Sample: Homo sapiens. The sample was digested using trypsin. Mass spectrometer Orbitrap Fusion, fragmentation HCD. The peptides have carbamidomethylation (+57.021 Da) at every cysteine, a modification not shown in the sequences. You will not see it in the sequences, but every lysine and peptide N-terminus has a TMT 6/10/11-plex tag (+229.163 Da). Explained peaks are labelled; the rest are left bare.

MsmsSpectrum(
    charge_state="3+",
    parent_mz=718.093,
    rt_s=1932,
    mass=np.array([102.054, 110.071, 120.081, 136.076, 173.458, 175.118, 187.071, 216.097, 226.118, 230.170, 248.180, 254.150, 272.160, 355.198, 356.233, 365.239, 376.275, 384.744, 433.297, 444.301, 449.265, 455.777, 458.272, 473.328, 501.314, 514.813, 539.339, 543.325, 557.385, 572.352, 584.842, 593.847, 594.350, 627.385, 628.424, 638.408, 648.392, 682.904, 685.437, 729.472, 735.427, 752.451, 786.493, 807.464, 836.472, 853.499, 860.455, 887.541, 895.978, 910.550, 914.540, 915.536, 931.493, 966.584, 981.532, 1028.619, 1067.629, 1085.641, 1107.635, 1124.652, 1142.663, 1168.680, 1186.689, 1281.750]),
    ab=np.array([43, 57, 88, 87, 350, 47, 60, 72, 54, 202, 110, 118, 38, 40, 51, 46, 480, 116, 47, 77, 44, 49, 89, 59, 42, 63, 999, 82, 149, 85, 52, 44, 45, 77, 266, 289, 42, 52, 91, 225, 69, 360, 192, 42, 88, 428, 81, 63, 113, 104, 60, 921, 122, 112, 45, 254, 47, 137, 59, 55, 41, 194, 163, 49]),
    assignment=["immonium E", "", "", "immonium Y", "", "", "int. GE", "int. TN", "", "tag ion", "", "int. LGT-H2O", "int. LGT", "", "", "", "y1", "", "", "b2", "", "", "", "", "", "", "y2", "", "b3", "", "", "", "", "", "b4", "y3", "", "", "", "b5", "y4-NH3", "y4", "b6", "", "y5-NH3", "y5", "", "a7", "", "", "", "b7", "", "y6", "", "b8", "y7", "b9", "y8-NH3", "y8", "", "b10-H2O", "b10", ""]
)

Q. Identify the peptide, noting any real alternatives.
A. TILATGELGTLTNVYK
Estimated probability: 99%

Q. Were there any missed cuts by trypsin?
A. No missed cleavages.